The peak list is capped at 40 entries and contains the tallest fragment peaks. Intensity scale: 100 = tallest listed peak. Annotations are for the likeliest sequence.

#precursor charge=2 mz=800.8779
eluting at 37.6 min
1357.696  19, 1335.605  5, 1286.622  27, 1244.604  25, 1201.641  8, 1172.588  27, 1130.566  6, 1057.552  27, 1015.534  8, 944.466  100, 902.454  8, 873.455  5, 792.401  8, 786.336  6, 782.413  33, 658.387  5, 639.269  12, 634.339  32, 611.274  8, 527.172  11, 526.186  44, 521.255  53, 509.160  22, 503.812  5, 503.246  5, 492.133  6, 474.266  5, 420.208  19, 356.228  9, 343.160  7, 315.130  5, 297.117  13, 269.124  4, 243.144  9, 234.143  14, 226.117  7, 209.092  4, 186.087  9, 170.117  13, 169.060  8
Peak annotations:
ion	m/z
b(2)-H2O	169.060
internal GQ	186.087
y(2)	234.143
b(3)-H2O	297.117
b(3)	315.130
internal NDI	343.160
y(4)	420.208
y(5)-H2O	503.246
y(5)	521.255
b(5)-H2O	526.186
b(5)-NH3	527.172
y(6)	634.339
b(6)-H2O	639.269
b(7)-H2O	786.336
y(8)	944.466
y(9)	1057.552
y(10)	1172.588
y(11)	1286.622
Putative peptide: EGQNDIFYITGESK [confident]
Formula: C70H105N17O26 | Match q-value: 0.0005 | Observed mass: 1599.741 Da | Residues the ladder does not order: E1-Q3, F7-Y8, G11-E12, S13-K14
Probably mixed in: NKLNDLEDALQQAK, charge 2, m/z 800.42; its peaks: b(2) 243.144, b(3) 356.228, y(4) 474.266, y(6) 658.387, y(8) 902.454, y(9) 1015.534, y(10) 1130.566, y(11) 1244.604, y(12) 1357.696

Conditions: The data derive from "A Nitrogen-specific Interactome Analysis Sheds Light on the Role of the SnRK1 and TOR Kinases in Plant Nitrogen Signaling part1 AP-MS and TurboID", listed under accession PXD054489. The sample under study is from Arabidopsis thaliana. The sample: strain: PSB-D cell culture; material: cell suspension culture cells. Proteolysis was carried out with trypsin. The data come from Q Exactive.